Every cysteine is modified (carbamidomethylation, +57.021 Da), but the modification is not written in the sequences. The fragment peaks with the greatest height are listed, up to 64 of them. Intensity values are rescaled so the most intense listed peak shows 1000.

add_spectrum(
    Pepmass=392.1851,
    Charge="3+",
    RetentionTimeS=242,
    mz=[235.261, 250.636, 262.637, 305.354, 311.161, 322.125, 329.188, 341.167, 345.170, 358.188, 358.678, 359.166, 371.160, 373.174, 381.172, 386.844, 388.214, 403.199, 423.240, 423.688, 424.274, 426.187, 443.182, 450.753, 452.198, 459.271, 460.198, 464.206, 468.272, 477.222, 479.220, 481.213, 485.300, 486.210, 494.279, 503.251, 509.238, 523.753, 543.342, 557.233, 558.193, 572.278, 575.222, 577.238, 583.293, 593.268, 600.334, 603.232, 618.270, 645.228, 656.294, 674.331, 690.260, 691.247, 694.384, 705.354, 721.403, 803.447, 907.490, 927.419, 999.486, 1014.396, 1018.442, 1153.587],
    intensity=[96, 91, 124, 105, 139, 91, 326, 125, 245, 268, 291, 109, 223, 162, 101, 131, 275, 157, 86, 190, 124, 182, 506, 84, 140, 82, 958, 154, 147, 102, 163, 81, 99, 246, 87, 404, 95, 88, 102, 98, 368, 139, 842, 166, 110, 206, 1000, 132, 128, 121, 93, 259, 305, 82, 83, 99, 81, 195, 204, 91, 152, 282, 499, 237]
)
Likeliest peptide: RGMDDDRGPR [0.99]
Modifications: none | Formula: C44H75N19O17S | Mass error: +2.2 ppm | Share of listed intensity explained: 37% | Backbone bonds with an ion: 8 of 9 | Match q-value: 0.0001 | Source protein: Eukaryotic translation initiation factor 3 subunit A (EIF3A, Q14152) | Taxon: Homo sapiens | Precursor neutral mass: 1173.533 Da | Stretches of unproven order: P9-R10
Explained peaks:
m/z 460.198: b4
m/z 575.222: b5
m/z 443.182: b8-18^2
m/z 1018.442: y9
m/z 558.193: b5-17
m/z 329.188: y3
m/z 690.260: b6
m/z 345.170: b3
m/z 423.688: b7^2
m/z 468.272: y4-17
m/z 452.198: b8^2
m/z 583.293: y5-17
m/z 485.300: y4
m/z 481.213: y8^2

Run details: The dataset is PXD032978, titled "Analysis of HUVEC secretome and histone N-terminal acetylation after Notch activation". The sample analysed here came from Homo sapiens. Conditions of this sample: strain: HUVEC; method: timsTOF Pro DDA-PASEF positive mode, C18 nanoLC. enzyme=trypsin.